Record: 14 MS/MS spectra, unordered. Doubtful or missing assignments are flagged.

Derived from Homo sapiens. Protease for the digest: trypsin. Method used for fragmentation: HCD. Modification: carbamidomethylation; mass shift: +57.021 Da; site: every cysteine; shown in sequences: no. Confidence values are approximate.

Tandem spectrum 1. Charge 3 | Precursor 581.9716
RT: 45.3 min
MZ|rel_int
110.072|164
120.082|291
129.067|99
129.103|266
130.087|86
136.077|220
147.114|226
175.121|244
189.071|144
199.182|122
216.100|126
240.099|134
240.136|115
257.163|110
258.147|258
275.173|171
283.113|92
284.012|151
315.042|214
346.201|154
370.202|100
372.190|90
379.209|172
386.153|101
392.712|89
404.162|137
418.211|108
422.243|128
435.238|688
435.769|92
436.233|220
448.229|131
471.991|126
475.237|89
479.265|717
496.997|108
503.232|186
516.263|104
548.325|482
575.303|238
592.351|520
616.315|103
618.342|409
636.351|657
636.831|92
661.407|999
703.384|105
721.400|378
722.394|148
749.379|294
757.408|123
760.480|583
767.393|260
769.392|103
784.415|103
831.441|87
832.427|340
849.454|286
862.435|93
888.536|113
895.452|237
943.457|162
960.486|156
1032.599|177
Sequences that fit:
  AAVHGLSMQQEIGFQK (confidence 0.99)
Modifications: none
Molecular formula: C76H122N22O23S
Error: +8.9 ppm
Bond coverage: 11 of 15
Labelled peaks: [(147.114, "y1 +K"), (275.173, "y2 +Q"), (422.243, "y3 +F"), (479.265, "y4 +G"), (240.136, "y4++"), (592.351, "y5 +I"), (721.400, "y6 +E"), (849.454, "y7 +Q"), (379.209, "b4"), (436.233, "b5 +G"), (636.351, "b7 +LS"), (767.393, "b8 +M"), (895.452, "b9 +Q"), (448.229, "b9++"), (129.103, "y1-H2O"), (130.087, "y1-NH3"), (257.163, "y2-H2O"), (258.147, "y2-NH3"), (703.384, "y6-H2O"), (831.441, "y7-H2O"), (832.427, "y7-NH3"), (960.486, "y8-NH3"), (618.342, "b7-H2O"), (749.379, "b8-H2O"), (110.072, "Imm-H"), (120.082, "Imm-F")]

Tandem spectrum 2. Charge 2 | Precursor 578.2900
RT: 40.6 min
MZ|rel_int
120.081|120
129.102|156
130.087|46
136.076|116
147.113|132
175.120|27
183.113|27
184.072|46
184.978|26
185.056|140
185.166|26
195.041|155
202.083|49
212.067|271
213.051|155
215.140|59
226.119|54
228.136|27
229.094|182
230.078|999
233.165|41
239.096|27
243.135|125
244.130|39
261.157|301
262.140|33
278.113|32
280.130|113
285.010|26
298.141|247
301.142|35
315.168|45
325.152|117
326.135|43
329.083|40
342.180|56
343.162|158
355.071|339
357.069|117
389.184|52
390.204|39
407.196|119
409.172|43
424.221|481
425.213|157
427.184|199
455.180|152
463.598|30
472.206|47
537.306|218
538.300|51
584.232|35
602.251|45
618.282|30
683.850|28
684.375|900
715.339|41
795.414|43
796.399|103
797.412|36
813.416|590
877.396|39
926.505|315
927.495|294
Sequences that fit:
  NN(deam)LEFIYNK (confidence 0.50)
  N(deam)NLEFIYNK (confidence 0.45)
Too few site-determining ions to place the modification firmly.
Labelled peaks, taking the likeliest candidate: [(147.113, "y1 +K"), (261.157, "y2 +N"), (424.221, "y3 +Y"), (537.306, "y4 +I"), (684.375, "y5 +F"), (813.416, "y6 +E"), (926.505, "y7 +L"), (230.078, "b2 +NN(deam)"), (343.162, "b3 +L"), (472.206, "b4 +E"), (129.102, "y1-H2O"), (130.087, "y1-NH3"), (244.130, "y2-NH3"), (407.196, "y3-NH3"), (795.414, "y6-H2O"), (796.399, "y6-NH3"), (212.067, "b2-H2O"), (213.051, "b2-NH3"), (325.152, "b3-H2O"), (326.135, "b3-NH3"), (455.180, "b4-NH3"), (602.251, "b5-NH3"), (715.339, "b6-NH3"), (202.083, "a2"), (315.168, "a3"), (215.140, "internal-LE-CO"), (243.135, "internal-LE"), (278.113, "internal-YN"), (390.204, "internal-LEF"), (120.081, "Imm-F"), (136.076, "Imm-Y")]

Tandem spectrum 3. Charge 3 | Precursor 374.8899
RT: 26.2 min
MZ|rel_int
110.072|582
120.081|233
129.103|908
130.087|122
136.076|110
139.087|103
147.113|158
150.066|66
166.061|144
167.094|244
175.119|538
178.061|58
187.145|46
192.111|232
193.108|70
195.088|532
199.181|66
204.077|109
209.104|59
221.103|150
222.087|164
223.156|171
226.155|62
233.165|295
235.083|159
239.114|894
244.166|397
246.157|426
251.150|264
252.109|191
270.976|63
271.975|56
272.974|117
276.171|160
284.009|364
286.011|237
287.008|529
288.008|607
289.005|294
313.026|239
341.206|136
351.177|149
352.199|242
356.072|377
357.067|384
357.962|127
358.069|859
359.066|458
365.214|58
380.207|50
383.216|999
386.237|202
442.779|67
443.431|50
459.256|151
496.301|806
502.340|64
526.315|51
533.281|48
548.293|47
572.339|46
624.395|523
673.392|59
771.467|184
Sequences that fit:
  THIFKIHAR (confidence 0.99)
Modifications: none
Molecular formula: C52H83N17O11
Error: +1.8 ppm
Bond coverage: 8 of 8
Labelled peaks: [(175.119, "y1 +R"), (246.157, "y2 +A"), (383.216, "y3 +H"), (192.111, "y3++"), (496.301, "y4 +I"), (624.395, "y5 +K"), (771.467, "y6 +F"), (386.237, "y6++"), (442.779, "y7++ +I"), (341.206, "y8+++ +H"), (239.114, "b2 +TH"), (352.199, "b3 +I"), (221.103, "b2-H2O"), (502.340, "internal-IFKI"), (526.315, "internal-HIFK"), (110.072, "Imm-H"), (120.081, "Imm-F")]

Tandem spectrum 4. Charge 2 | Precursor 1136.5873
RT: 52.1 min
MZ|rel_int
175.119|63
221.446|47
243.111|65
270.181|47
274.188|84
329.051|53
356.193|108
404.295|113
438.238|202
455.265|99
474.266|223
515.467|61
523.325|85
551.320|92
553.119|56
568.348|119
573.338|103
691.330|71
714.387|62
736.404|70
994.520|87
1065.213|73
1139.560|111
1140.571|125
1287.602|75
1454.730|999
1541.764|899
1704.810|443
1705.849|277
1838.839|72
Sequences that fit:
  VLGANLYSPAFSQSTYVAEVR (confidence 0.99)
Modifications: none
Molecular formula: C103H158N26O32
Error: +2.9 ppm
Bond coverage: 11 of 20
Labelled peaks: [(175.119, "y1 +R"), (274.188, "y2 +V"), (474.266, "y4 +AE"), (573.338, "y5 +V"), (736.404, "y6 +Y"), (1139.560, "y10"), (1454.730, "y13 +PAF"), (1541.764, "y14 +S"), (1704.810, "y15 +Y"), (270.181, "b3 +VLG"), (455.265, "b5 +AN"), (568.348, "b6 +L"), (438.238, "b5-NH3"), (551.320, "b6-NH3"), (714.387, "b7-NH3"), (243.111, "internal-GAN"), (356.193, "internal-LGAN"), (1140.571, "y10 M+1")]

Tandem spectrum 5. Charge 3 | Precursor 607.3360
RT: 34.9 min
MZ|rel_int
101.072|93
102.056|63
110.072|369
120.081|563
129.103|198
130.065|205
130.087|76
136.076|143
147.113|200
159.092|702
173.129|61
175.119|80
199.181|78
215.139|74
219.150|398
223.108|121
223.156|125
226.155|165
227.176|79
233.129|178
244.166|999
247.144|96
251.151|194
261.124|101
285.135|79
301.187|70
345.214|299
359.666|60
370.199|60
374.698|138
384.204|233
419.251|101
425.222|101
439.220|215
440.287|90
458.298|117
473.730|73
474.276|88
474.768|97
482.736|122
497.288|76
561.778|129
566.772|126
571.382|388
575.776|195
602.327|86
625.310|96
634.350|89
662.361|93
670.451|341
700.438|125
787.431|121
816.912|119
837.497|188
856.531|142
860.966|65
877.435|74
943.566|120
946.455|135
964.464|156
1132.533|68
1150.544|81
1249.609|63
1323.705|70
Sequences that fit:
  VFHIHNESWVLLTPK (confidence 0.99)
Modifications: none
Molecular formula: C87H130N22O21
Error: +4.4 ppm
Bond coverage: 14 of 14
Labelled peaks: [(147.113, "y1 +K"), (244.166, "y2 +P"), (345.214, "y3 +T"), (458.298, "y4 +L"), (571.382, "y5 +L"), (670.451, "y6 +V"), (856.531, "y7 +W"), (943.566, "y8 +S"), (1323.705, "y11 +HNE"), (662.361, "y11++"), (787.431, "y13++ +HI"), (860.966, "y14++ +F"), (247.144, "b2 +VF"), (384.204, "b3 +H"), (497.288, "b4 +I"), (634.350, "b5 +H"), (374.698, "b6++ +N"), (877.435, "b7 +E"), (439.220, "b7++"), (964.464, "b8 +S"), (482.736, "b8++"), (1150.544, "b9 +W"), (575.776, "b9++"), (1249.609, "b10 +V"), (625.310, "b10++"), (129.103, "y1-H2O"), (130.087, "y1-NH3"), (226.155, "y2-H2O"), (440.287, "y4-H2O"), (946.455, "b8-H2O"), (473.730, "b8-H2O++"), (1132.533, "b9-H2O"), (566.772, "b9-H2O++"), (219.150, "a2"), (199.181, "internal-LL-CO"), (215.139, "internal-LT"), (223.156, "internal-HI-CO"), (227.176, "internal-LL"), (251.151, "internal-HI"), (285.135, "internal-FH"), (102.056, "Imm-E"), (110.072, "Imm-H"), (120.081, "Imm-F"), (159.092, "Imm-W")]

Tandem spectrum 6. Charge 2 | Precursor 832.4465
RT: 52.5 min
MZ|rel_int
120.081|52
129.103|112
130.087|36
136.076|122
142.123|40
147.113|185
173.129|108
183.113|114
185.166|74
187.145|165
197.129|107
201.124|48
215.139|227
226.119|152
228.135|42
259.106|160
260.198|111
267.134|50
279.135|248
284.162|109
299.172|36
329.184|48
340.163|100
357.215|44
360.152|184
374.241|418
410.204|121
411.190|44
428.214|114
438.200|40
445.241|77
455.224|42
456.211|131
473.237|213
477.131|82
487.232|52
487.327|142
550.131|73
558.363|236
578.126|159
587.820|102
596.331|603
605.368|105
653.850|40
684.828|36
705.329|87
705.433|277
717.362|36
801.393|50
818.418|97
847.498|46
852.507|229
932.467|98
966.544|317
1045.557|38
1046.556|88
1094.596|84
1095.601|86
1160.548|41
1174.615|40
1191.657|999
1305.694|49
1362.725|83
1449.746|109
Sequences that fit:
  ITSGNPQNFFAINIK (confidence 0.99)
Modifications: none
Molecular formula: C76H118N20O22
Error: +3.3 ppm
Bond coverage: 13 of 14
Labelled peaks: [(147.113, "y1 +K"), (260.198, "y2 +I"), (374.241, "y3 +N"), (487.327, "y4 +I"), (558.363, "y5 +A"), (705.433, "y6 +F"), (852.507, "y7 +F"), (966.544, "y8 +N"), (1094.596, "y9 +Q"), (1191.657, "y10 +P"), (596.331, "y10++"), (1305.694, "y11 +N"), (1362.725, "y12 +G"), (1449.746, "y13 +S"), (215.139, "b2 +IT"), (473.237, "b5 +SGN"), (129.103, "y1-H2O"), (130.087, "y1-NH3"), (357.215, "y3-NH3"), (587.820, "y10-NH3++"), (197.129, "b2-H2O"), (284.162, "b3-H2O"), (455.224, "b5-H2O"), (456.211, "b5-NH3"), (1160.548, "b11-NH3"), (187.145, "a2"), (445.241, "a5"), (226.119, "internal-PQ"), (228.135, "internal-IN"), (259.106, "internal-SGN"), (299.172, "internal-AIN"), (340.163, "internal-NPQ"), (360.152, "internal-TSGN"), (487.232, "internal-PQNF"), (120.081, "Imm-F"), (1095.601, "y9 M+1")]

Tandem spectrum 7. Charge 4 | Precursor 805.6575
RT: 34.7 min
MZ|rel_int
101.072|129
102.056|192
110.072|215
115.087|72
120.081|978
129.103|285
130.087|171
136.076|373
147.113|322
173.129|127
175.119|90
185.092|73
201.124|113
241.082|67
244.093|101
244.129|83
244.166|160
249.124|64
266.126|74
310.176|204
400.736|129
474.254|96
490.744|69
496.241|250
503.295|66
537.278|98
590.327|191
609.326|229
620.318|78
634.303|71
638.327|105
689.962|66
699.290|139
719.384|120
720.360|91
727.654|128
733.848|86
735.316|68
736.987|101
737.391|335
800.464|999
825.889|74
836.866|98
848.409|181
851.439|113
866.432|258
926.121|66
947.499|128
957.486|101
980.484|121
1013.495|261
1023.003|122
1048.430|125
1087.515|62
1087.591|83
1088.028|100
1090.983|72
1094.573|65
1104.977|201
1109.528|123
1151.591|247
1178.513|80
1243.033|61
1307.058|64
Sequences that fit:
  HQGTITVNEEGTQATTVTTVGFM(ox)PLSTQVR (confidence 0.99)
Modifications: oxidation on M23
Molecular formula: C136H223N39O49S
Error: +4.1 ppm
Bond coverage: 16 of 29
Labelled peaks: [(175.119, "y1 +R"), (503.295, "y4 +TQV"), (590.327, "y5 +S"), (800.464, "y7 +PL"), (400.736, "y7++"), (947.499, "y8 +M(ox)"), (474.254, "y8++"), (1094.573, "y9 +F"), (1151.591, "y10 +G"), (266.126, "b2 +HQ"), (537.278, "b5 +GTI"), (638.327, "b6 +T"), (737.391, "b7 +V"), (851.439, "b8 +N"), (980.484, "b9 +E"), (490.744, "b9++"), (1109.528, "b10 +E"), (634.303, "b12++ +GT"), (733.848, "b14++ +QA"), (1087.591, "y10-CH4SO"), (620.318, "b6-H2O"), (719.384, "b7-H2O"), (825.889, "b16-H2O++"), (173.129, "internal-TV-CO"), (201.124, "internal-TV"), (244.093, "internal-NE"), (101.072, "Imm-Q"), (102.056, "Imm-E"), (110.072, "Imm-H"), (120.081, "Imm-F")]

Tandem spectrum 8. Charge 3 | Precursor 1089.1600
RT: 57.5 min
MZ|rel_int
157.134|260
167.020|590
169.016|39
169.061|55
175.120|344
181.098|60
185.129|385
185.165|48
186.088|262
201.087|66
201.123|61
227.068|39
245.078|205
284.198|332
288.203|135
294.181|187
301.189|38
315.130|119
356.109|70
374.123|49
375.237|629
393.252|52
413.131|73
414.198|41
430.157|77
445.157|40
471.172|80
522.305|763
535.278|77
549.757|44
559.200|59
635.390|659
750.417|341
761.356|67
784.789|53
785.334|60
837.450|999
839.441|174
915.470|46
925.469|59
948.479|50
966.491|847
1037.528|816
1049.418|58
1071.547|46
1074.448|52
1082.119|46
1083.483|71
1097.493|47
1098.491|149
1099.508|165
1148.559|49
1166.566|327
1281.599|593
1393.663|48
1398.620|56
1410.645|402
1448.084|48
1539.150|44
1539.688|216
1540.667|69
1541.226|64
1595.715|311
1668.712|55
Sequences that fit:
  KALVLDCHYPEDEVGQEDEAESDIFSIR selected as M+1 (confidence 0.60)
  KALVLDCHYPEDEVGQ(deam)EDEAESDIFSIR (confidence 0.30)
The 1 Da shift has two readings: isotope or deamidation.
Labelled peaks, taking the likeliest candidate: [(175.120, "y1 +R"), (288.203, "y2 +I"), (375.237, "y3 +S"), (522.305, "y4 +F"), (635.390, "y5 +I"), (750.417, "y6 +D"), (837.450, "y7 +S"), (966.491, "y8 +E"), (1037.528, "y9 +A"), (1166.566, "y10 +E"), (1281.599, "y11 +D"), (1410.645, "y12 +E"), (1595.715, "y14 +GQ"), (948.479, "y8-H2O"), (1148.559, "y10-H2O"), (157.134, "internal-AL-CO"), (185.129, "internal-AL"), (186.088, "internal-GQ"), (201.087, "internal-EA"), (201.123, "internal-SI"), (227.068, "internal-ED-H2O"), (245.078, "internal-ED"), (284.198, "internal-ALV"), (315.130, "internal-GQE"), (356.109, "internal-EDE-H2O"), (374.123, "internal-EDE"), (414.198, "internal-EVGQ"), (430.157, "internal-GQED"), (445.157, "internal-EDEA"), (471.172, "internal-PEDE")]

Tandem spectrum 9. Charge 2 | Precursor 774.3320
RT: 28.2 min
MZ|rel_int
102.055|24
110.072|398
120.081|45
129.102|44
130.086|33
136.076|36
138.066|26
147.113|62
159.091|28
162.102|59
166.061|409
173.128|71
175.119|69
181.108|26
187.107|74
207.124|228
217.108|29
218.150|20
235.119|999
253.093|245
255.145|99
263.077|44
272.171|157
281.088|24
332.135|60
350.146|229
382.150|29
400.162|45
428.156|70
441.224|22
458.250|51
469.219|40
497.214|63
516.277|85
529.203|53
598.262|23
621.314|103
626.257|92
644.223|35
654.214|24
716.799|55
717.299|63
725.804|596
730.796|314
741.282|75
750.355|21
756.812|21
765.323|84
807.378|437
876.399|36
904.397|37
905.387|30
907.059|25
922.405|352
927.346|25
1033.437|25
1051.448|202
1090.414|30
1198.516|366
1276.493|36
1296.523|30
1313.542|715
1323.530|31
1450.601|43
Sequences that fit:
  PHDFEN(deam)GEYWPR (confidence 0.99)
Modifications: deamidation on N6
Molecular formula: C71H90N18O22
Error: +1.1 ppm
Bond coverage: 11 of 11
Labelled peaks: [(175.119, "y1 +R"), (272.171, "y2 +P"), (458.250, "y3 +W"), (621.314, "y4 +Y"), (750.355, "y5 +E"), (807.378, "y6 +G"), (922.405, "y7 +N(deam)"), (1051.448, "y8 +E"), (1198.516, "y9 +F"), (1313.542, "y10 +D"), (1450.601, "y11 +H"), (725.804, "y11++"), (235.119, "b2 +PH"), (350.146, "b3 +D"), (497.214, "b4 +F"), (626.257, "b5 +E"), (741.282, "b6 +N(deam)"), (927.346, "b8 +GE"), (1090.414, "b9 +Y"), (1276.493, "b10 +W"), (255.145, "y2-NH3"), (441.224, "y3-NH3"), (904.397, "y7-H2O"), (1033.437, "y8-H2O"), (1296.523, "y10-NH3"), (716.799, "y11-H2O++"), (217.108, "b2-H2O"), (332.135, "b3-H2O"), (207.124, "a2"), (469.219, "a4"), (598.262, "a5"), (765.323, "p-H2O++"), (253.093, "internal-HD"), (400.162, "internal-HDF"), (529.203, "internal-HDFE"), (102.055, "Imm-E"), (110.072, "Imm-H"), (120.081, "Imm-F"), (136.076, "Imm-Y"), (159.091, "Imm-W"), (717.299, "y11-H2O++ M+1")]

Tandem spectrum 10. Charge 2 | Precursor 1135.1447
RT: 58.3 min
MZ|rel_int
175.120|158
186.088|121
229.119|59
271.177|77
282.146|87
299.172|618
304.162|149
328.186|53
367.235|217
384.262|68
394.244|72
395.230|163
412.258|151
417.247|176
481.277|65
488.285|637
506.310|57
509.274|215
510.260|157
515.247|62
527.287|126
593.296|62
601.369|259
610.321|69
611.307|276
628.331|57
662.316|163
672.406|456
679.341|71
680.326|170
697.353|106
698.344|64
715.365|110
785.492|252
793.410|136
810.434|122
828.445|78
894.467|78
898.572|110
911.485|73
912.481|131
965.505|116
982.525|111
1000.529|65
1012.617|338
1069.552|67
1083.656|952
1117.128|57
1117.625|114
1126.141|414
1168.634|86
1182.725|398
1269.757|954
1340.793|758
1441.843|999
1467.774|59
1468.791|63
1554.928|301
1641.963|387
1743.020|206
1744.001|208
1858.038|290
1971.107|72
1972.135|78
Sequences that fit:
  QGLIDTSLTASVANLLAIAIER (confidence 0.99)
Modifications: none
Molecular formula: C99H173N27O33
Error: +2.6 ppm
Bond coverage: 20 of 21
Labelled peaks: [(175.120, "y1 +R"), (304.162, "y2 +E"), (417.247, "y3 +I"), (488.285, "y4 +A"), (601.369, "y5 +I"), (672.406, "y6 +A"), (785.492, "y7 +L"), (898.572, "y8 +L"), (1012.617, "y9 +N"), (1083.656, "y10 +A"), (1182.725, "y11 +V"), (1269.757, "y12 +S"), (1340.793, "y13 +A"), (1441.843, "y14 +T"), (1554.928, "y15 +L"), (1641.963, "y16 +S"), (1743.020, "y17 +T"), (1858.038, "y18 +D"), (1971.107, "y19 +I"), (186.088, "b2 +QG"), (299.172, "b3 +L"), (412.258, "b4 +I"), (527.287, "b5 +D"), (628.331, "b6 +T"), (715.365, "b7 +S"), (828.445, "b8 +L"), (1000.529, "b10 +TA"), (282.146, "b3-NH3"), (394.244, "b4-H2O"), (395.230, "b4-NH3"), (509.274, "b5-H2O"), (510.260, "b5-NH3"), (610.321, "b6-H2O"), (611.307, "b6-NH3"), (697.353, "b7-H2O"), (698.344, "b7-NH3"), (810.434, "b8-H2O"), (911.485, "b9-H2O"), (982.525, "b10-H2O"), (1069.552, "b11-H2O"), (1168.634, "b12-H2O"), (1467.774, "b15-NH3"), (271.177, "a3"), (384.262, "a4"), (1126.141, "p-H2O++"), (229.119, "internal-ID")]

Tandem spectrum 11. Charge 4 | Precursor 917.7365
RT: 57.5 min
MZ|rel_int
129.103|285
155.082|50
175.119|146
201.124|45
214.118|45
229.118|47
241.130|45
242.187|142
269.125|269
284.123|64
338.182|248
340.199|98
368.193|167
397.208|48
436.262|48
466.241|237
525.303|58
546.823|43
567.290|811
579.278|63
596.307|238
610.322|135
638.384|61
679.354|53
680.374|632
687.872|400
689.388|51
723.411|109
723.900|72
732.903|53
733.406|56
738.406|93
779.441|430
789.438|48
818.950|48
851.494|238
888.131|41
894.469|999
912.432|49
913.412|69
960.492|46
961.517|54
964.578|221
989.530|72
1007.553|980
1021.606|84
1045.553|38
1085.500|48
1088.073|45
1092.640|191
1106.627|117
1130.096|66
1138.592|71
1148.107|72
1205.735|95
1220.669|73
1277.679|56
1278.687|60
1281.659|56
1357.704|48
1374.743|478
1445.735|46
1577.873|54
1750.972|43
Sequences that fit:
  LKPADINVIGALGDSLTAGNGAGSTPGNVLDVLTQYR (confidence 0.98)
Modifications: none
Molecular formula: C159H263N45O54
Error: -1.3 ppm
Bond coverage: 25 of 36
Labelled peaks: [(175.119, "y1 +R"), (338.182, "y2 +Y"), (466.241, "y3 +Q"), (567.290, "y4 +T"), (680.374, "y5 +L"), (779.441, "y6 +V"), (894.469, "y7 +D"), (1007.553, "y8 +L"), (1106.627, "y9 +V"), (1220.669, "y10 +N"), (1277.679, "y11 +G"), (1374.743, "y12 +P"), (687.872, "y12++"), (738.406, "y13++ +T"), (242.187, "b2 +LK"), (525.303, "b5 +PAD"), (638.384, "b6 +I"), (851.494, "b8 +NV"), (964.578, "b9 +I"), (1021.606, "b10 +G"), (1092.640, "b11 +A"), (546.823, "b11++"), (1205.735, "b12 +L"), (689.388, "b14++ +GD"), (732.903, "b15++ +S"), (1577.873, "b16 +L"), (789.438, "b16++"), (989.530, "b21++"), (1281.659, "b28++"), (1357.704, "y12-NH3"), (679.354, "y12-NH3++"), (723.900, "b15-H2O++"), (1088.073, "b24-H2O++"), (1138.592, "b25-H2O++"), (155.082, "internal-PG"), (201.124, "internal-SL"), (214.118, "internal-NV"), (229.118, "internal-DI"), (269.125, "internal-PGN"), (284.123, "internal-PAD"), (368.193, "internal-PGNV"), (397.208, "internal-PADI"), (596.307, "internal-PGNVLD"), (610.322, "internal-PADINV"), (733.406, "b15++ M+1"), (1278.687, "y11 M+1")]

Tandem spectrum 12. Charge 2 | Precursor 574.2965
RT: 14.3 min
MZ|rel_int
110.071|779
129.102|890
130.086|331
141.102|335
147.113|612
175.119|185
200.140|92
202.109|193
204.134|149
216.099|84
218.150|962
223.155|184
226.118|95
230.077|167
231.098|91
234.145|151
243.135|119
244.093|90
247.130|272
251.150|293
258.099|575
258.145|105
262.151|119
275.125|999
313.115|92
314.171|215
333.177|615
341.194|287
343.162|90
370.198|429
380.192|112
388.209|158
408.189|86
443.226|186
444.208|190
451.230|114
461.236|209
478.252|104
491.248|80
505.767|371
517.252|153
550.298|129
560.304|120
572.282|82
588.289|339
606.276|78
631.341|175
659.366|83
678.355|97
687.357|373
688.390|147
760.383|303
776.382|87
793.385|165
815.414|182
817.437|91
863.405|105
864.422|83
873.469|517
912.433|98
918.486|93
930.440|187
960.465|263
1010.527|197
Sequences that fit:
  HHLEAVQN(deam)AK (confidence 0.99)
Modifications: deamidation on N8
Molecular formula: C49H78N16O16
Error: +0.2 ppm
Bond coverage: 9 of 9
Labelled peaks: [(147.113, "y1 +K"), (218.150, "y2 +A"), (333.177, "y3 +N(deam)"), (461.236, "y4 +Q"), (560.304, "y5 +V"), (631.341, "y6 +A"), (760.383, "y7 +E"), (873.469, "y8 +L"), (1010.527, "y9 +H"), (505.767, "y9++"), (275.125, "b2 +HH"), (388.209, "b3 +L"), (517.252, "b4 +E"), (588.289, "b5 +A"), (687.357, "b6 +V"), (815.414, "b7 +Q"), (930.440, "b8 +N(deam)"), (129.102, "y1-H2O"), (130.086, "y1-NH3"), (200.140, "y2-H2O"), (443.226, "y4-H2O"), (444.208, "y4-NH3"), (370.198, "b3-H2O"), (912.433, "b8-H2O"), (247.130, "a2"), (659.366, "a6"), (216.099, "internal-QN(deam)-CO"), (223.155, "internal-HL-CO"), (243.135, "internal-LE"), (244.093, "internal-QN(deam)"), (251.150, "internal-HL"), (314.171, "internal-LEA"), (343.162, "internal-VQN(deam)"), (380.192, "internal-HLE"), (451.230, "internal-HLEA"), (110.071, "Imm-H")]

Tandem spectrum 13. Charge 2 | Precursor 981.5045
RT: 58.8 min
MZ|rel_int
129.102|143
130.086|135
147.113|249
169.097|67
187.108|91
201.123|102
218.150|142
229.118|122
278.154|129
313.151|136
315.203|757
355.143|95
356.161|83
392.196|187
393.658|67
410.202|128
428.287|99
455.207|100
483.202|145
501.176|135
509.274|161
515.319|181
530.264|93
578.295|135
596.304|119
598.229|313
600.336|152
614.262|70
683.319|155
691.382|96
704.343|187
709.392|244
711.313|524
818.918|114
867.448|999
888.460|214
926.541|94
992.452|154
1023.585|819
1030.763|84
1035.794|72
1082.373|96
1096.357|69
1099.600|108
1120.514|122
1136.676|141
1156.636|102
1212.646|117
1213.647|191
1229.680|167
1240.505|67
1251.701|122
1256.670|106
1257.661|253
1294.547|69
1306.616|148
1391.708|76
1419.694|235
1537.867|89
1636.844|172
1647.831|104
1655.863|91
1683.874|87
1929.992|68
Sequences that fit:
  DLPPCQDLPPSQVSLPAK (confidence 0.99)
Modifications: only the fixed ones
Molecular formula: C86H140N22O28S
Error: +0.8 ppm
Bond coverage: 11 of 17
Labelled peaks: [(147.113, "y1 +K"), (218.150, "y2 +A"), (315.203, "y3 +P"), (428.287, "y4 +L"), (515.319, "y5 +S"), (926.541, "y9"), (1023.585, "y10 +P"), (1136.676, "y11 +L"), (1251.701, "y12 +D"), (1636.844, "y15 +PCQ"), (818.918, "y15++"), (867.448, "y16++ +P"), (229.118, "b2 +DL"), (711.313, "b6"), (129.102, "y1-H2O"), (130.086, "y1-NH3"), (201.123, "a2"), (683.319, "a6"), (169.097, "internal-PA"), (187.108, "internal-VS"), (313.151, "internal-PSQ"), (355.143, "internal-PPC"), (410.202, "internal-PPSQ"), (483.202, "internal-PPCQ"), (501.176, "internal-PCQD"), (509.274, "internal-PPSQV"), (596.304, "internal-PPSQVS"), (598.229, "internal-PPCQD"), (614.262, "internal-PCQDL")]

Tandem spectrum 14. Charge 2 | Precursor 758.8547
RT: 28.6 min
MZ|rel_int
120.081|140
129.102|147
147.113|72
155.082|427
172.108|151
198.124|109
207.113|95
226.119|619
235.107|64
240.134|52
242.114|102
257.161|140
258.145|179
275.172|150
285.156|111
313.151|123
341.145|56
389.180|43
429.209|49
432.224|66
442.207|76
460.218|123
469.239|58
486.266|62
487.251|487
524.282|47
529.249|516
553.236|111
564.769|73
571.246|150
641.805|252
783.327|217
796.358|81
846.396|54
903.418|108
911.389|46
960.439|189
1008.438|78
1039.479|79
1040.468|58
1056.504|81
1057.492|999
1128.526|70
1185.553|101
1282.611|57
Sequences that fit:
  FSPGAPGGSGSQPN(deam)QK (confidence 0.98)
Modifications: deamidation on N14
Molecular formula: C64H97N19O24
Error: -0.4 ppm
Bond coverage: 10 of 15
Labelled peaks: [(147.113, "y1 +K"), (275.172, "y2 +Q"), (487.251, "y4 +PN(deam)"), (846.396, "y8"), (903.418, "y9 +G"), (960.439, "y10 +G"), (1057.492, "y11 +P"), (529.249, "y11++"), (1128.526, "y12 +A"), (564.769, "y12++"), (1185.553, "y13 +G"), (1282.611, "y14 +P"), (641.805, "y14++"), (235.107, "b2 +FS"), (389.180, "b4 +PG"), (460.218, "b5 +A"), (129.102, "y1-H2O"), (257.161, "y2-H2O"), (258.145, "y2-NH3"), (469.239, "y4-H2O"), (1039.479, "y11-H2O"), (1040.468, "y11-NH3"), (442.207, "b5-H2O"), (207.113, "a2"), (432.224, "a5"), (155.082, "internal-PG"), (198.124, "internal-QP-CO"), (226.119, "internal-QP"), (242.114, "internal-SPG"), (313.151, "internal-SQP"), (341.145, "internal-QPN(deam)"), (120.081, "Imm-F")]